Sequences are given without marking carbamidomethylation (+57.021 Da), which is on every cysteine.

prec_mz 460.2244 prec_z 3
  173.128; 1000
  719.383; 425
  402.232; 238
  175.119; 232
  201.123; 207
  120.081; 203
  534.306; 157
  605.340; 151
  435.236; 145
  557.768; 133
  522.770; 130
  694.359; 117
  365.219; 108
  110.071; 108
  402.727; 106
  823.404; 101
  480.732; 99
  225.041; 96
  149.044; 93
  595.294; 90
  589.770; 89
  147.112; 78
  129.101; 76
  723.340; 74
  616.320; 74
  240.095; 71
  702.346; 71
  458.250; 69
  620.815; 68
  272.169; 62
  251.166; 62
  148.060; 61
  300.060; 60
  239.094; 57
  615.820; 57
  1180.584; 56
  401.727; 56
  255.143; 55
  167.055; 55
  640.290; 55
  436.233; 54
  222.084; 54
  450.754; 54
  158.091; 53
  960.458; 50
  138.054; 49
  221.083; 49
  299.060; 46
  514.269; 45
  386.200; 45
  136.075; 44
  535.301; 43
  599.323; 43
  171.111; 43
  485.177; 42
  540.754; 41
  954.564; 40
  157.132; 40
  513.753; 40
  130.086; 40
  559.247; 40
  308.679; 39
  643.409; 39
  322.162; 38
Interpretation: TVAM[Oxidation]HEVFLCR - very high, 99%
PTMs: oxidation on M4
Matched intensity: 43%
Protein match: Sorting nexin-6 (SNX6, Q9UNH7)
Residues: 140-150
Organism: Homo sapiens
Order taken from the database: T1-V2, A3-M4, F8-L9
Ion assignments: H immonium at 110.071; F immonium at 120.081; y1-NH3+ at 158.091; a2+ at 173.128; y1+ at 175.119; b2+ at 201.123; y7++ at 480.732; internal AM[Oxidation]HE at 485.177; b9-H2O++ at 513.753; b9++ at 522.770; y9-CH4SO++ at 557.768; y9++ at 589.770; y4+ at 595.294; y5+ at 694.359; y6+ at 823.404; y7+ at 960.458

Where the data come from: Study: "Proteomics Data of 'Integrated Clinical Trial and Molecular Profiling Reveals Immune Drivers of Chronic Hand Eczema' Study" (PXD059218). Sample from Homo sapiens. Experimental condition: material: skin. Proteolysis was carried out with trypsin. Note that the data were acquired on Orbitrap Exploris 480 with HCD fragmentation.